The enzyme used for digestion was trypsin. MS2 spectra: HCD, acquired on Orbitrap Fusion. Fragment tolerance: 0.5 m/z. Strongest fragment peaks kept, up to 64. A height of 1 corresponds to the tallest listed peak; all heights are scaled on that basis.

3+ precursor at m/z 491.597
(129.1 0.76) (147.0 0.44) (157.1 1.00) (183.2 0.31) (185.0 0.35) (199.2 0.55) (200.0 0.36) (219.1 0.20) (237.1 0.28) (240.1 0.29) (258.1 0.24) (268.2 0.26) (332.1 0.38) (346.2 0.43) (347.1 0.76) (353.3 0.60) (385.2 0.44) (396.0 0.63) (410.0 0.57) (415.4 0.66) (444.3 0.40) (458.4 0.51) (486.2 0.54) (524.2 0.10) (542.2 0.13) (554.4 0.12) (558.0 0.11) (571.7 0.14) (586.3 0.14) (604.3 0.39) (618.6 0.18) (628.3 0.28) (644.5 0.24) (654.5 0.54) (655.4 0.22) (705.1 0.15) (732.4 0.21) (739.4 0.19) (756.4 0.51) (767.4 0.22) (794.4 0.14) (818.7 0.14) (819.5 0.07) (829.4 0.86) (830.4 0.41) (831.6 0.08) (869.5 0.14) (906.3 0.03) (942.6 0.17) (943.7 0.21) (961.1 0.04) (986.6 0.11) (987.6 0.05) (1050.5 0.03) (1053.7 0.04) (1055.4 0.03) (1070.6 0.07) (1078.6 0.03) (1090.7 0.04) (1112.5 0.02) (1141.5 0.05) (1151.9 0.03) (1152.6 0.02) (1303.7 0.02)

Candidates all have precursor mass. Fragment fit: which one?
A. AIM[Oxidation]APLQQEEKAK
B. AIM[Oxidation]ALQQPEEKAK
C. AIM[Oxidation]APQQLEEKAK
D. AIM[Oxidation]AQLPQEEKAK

Candidate D.

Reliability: high, 99%
Peak assignments:
y1-H2O 129.1
y1 147.0
a2 157.1
b2 185.0
b3 332.1
y3 346.2
y7++ 415.4
y10++ 571.7
y5-H2O 586.3
y5 604.3
b11++ 628.3
b6 or y11++ 644.5
y6 732.4
y7 829.4
y7 iso1 830.4
b8 869.5
y8 942.6
y9 1070.6
y10 1141.5